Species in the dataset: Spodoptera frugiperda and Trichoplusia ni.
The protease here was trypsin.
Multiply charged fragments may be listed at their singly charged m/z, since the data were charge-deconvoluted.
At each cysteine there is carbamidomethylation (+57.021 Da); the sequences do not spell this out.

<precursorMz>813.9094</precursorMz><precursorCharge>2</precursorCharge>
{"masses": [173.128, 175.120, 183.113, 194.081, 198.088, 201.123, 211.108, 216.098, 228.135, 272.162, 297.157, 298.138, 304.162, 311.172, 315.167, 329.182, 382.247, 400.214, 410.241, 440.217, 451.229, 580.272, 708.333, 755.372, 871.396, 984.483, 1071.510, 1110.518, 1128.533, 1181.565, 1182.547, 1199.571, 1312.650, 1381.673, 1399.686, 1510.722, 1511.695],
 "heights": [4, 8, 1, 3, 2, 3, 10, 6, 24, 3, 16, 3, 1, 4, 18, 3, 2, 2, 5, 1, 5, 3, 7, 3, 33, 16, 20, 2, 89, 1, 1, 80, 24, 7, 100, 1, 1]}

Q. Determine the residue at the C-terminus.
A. R (arginine).

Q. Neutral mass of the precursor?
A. 1625.804 Da, i.e. (m/z − 1.00728) × 2.

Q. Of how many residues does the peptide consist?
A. Number of residues: 14.

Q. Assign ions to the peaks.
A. y1 175.120, y2 304.162, y3 451.229, y4 580.272, y5 708.333, y6 871.396, y7 984.483, y8 1071.510, y9 1128.533, y10 1199.571, y11 1312.650, y12 1399.686, b2 228.135, b3 315.167, y9-H2O 1110.518, y10-H2O 1181.565, y10-NH3 1182.547, y12-H2O 1381.673, y13-NH3 1510.722, y13-H2O++ 755.372, b2-NH3 211.108, b3-H2O 297.157, b3-NH3 298.138, b4-H2O 410.241, SL-CO internal 173.128, SL-H2O internal 183.113, QS-H2O internal 198.088, SL internal 201.123, QS internal 216.098, SLA internal 272.162, QSL-H2O internal 311.172, QSL internal 329.182

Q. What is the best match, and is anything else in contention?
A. VQSLAGSIYQEFER
ID confidence: confident, 99%
Alternatives: none

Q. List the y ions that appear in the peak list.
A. y1, y2, y3, y4, y5, y6, y7, y8, y9, y10, y11 and y12.

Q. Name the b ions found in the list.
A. b2 and b3.

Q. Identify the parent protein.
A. JNK-interacting protein 3 (LOC118264681, A0A9R0CXX6, Spodoptera frugiperda), residues 24 to 37; it is shared, with other genes numbering 2.